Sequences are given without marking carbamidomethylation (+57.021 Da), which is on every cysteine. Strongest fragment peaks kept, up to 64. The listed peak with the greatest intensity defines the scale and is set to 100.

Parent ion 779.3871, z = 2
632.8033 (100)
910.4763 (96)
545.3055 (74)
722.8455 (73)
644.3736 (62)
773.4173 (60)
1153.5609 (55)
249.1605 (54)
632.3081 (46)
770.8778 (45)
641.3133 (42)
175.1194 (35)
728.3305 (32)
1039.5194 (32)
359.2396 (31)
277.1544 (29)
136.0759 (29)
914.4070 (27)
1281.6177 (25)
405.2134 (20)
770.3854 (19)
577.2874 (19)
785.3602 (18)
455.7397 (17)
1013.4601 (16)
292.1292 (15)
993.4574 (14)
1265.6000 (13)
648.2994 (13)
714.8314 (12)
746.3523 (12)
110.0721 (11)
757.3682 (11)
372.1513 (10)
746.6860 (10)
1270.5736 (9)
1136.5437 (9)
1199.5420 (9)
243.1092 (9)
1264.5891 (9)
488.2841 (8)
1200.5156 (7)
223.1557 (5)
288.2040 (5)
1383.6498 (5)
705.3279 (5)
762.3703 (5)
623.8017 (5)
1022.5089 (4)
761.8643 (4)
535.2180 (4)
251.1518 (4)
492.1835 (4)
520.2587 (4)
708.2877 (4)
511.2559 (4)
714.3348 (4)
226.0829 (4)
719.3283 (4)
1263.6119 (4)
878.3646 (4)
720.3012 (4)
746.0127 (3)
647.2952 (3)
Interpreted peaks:
- 110.0721: Imm-H
- 136.0759: Imm-Y
- 175.1194: y1+
- 243.1092: int(QN)
- 249.1605: a2+
- 277.1544: b2+
- 288.2040: y2+
- 292.1292: int(YQ)
- 359.2396: y3+
- 372.1513: int(QNE)
- 405.2134: b3+
- 455.7397: y8++
- 488.2841: y4+
- 511.2559: y9-H2O++
- 520.2587: y9++
- 535.2180: int(YQNE)
- 545.3055: y5+
- 577.2874: y10++
- 632.3081: y11-H2O++
- 632.8033: y11-NH3++
- 641.3133: y11++
- 644.3736: y6+
- 648.2994: b5+
- 714.3348: y12-NH3++
- 722.8455: y12++
- 757.3682: a6+
- 770.3854: parent-H2O++
- 770.8778: parent-NH3++
- 773.4173: y7+
- 785.3602: b6+
- 910.4763: y8+
- 914.4070: b7+
- 1039.5194: y9+
- 1136.5437: y10-NH3+
- 1153.5609: y10+
- 1199.5420: b10+
- 1263.6119: y11-H2O+
- 1264.5891: y11-NH3+
- 1270.5736: b11+
- 1281.6177: y11+
- 1383.6498: b12+
Interpretation: IYQNEHEVGEAIR
Estimated confidence: confident
Other candidates: none
Elemental formula: C67H104N20O23; Monoisotopic mass: 1556.7583 Da; Error: +0.9 ppm; Neutral mass: 1556.760 Da; Stretches of unproven order: none

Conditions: The sample was taken from Homo sapiens. Fragmentation was carried out by HCD.